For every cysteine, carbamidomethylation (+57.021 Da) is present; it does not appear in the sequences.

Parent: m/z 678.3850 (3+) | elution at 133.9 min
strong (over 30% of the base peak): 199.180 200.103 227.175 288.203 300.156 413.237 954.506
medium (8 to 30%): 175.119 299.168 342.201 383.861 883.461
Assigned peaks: 175.12 -> y1 | 288.20 -> y2 | 883.46 -> y7 | 954.51 -> y8 | 227.18 -> b2 | 342.20 -> b3 | 413.24 -> b4 | 199.18 -> a2 | 200.10 -> internal-AQ | 300.16 -> internal-LDA
Best match: LLDAIVAQLAAAIEHTDLR
Assignment confidence: 0.90
Next best: none
Chemical formula: C90H153N25O28
Backbone bonds with an ion: 7 of 18
Neutral mass: 2032.133 Da
Order not shown by the fragments: I5-A11, I13-D17

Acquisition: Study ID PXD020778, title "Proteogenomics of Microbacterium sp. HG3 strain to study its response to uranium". The material is from Microbacterium sp. The sample: strain: HG3. Digested with trypsin. Which instrument? Q Exactive HF.